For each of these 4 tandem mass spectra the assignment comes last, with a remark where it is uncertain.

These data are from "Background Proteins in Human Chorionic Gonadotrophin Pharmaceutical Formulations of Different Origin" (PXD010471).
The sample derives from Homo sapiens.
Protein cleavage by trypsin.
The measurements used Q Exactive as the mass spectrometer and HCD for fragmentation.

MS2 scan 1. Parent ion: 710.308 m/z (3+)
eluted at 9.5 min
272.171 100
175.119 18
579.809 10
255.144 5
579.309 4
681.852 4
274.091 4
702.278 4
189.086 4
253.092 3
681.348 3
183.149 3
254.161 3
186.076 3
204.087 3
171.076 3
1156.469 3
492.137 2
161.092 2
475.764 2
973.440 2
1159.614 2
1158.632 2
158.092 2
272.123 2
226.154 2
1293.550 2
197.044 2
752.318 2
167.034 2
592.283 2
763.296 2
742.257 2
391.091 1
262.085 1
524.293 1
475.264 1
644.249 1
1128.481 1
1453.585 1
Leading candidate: STTDC(+57.02)GGPKDHPLTC(+57.02)DDPR, good
Ion assignments:
272.171 100 y2
175.119 18 y1
579.809 10 none
255.144 5 y2-NH3
579.309 4 none
681.852 4 none
274.091 4 none
702.278 4 PLTC(+57.02)DD internal
189.086 4 b2
253.092 3 DH internal
681.348 3 none
183.149 3 none
254.161 3 y2-H2O
186.076 3 none
204.087 3 none
171.076 3 b2-H2O
1156.469 3 b11
492.137 2 TC(+57.02)DD internal
161.092 2 a2
475.764 2 none
973.440 2 y8
1159.614 2 none
1158.632 2 none
158.092 2 y1-NH3
272.123 2 b3-H2O
226.154 2 PK internal
1293.550 2 none
197.044 2 none
752.318 2 none
167.034 2 none
592.283 2 none
763.296 2 y6
742.257 2 none
391.091 1 C(+57.02)DD internal
262.085 1 TC(+57.02) internal
524.293 1 none
475.264 1 none
644.249 1 y5-H2O
1128.481 1 none
1453.585 1 none

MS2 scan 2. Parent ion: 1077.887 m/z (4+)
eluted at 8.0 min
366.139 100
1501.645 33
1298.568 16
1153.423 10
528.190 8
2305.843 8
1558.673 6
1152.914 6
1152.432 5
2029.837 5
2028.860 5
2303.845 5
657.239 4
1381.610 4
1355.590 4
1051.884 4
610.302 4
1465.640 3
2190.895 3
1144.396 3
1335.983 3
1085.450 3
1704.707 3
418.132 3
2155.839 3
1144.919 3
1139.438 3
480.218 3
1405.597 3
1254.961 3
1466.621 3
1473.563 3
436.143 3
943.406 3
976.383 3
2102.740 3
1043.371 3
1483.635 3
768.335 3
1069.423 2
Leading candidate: no confident match

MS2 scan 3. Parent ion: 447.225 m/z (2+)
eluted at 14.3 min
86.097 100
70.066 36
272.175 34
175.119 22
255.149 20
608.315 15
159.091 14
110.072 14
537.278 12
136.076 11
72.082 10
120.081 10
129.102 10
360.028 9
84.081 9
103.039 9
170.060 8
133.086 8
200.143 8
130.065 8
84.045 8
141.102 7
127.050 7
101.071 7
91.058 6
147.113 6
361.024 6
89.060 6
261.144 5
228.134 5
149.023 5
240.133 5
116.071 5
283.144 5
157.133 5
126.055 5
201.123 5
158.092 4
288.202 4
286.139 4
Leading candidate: GDLANTFR, tentative
Ion assignments:
86.097 100 immonium L/I
70.066 36 none
272.175 34 none
175.119 22 y1
255.149 20 none
608.315 15 y5
159.091 14 none
110.072 14 none
537.278 12 y4
136.076 11 none
72.082 10 none
120.081 10 immonium F
129.102 10 none
360.028 9 none
84.081 9 none
103.039 9 none
170.060 8 none
133.086 8 none
200.143 8 none
130.065 8 none
84.045 8 none
141.102 7 none
127.050 7 none
101.071 7 none
91.058 6 none
147.113 6 none
361.024 6 none
89.060 6 none
261.144 5 none
228.134 5 none
149.023 5 none
240.133 5 none
116.071 5 none
283.144 5 none
157.133 5 none
126.055 5 none
201.123 5 none
158.092 4 y1-NH3
288.202 4 none
286.139 4 b3

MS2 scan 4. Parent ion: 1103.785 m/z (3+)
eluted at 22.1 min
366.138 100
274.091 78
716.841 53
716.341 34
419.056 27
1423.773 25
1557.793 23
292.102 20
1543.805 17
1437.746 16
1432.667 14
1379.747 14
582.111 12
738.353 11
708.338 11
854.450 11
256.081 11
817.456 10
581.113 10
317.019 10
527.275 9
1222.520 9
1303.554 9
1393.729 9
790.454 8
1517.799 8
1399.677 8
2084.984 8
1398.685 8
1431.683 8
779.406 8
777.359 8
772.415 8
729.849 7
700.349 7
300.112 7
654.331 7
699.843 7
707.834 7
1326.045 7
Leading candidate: unassigned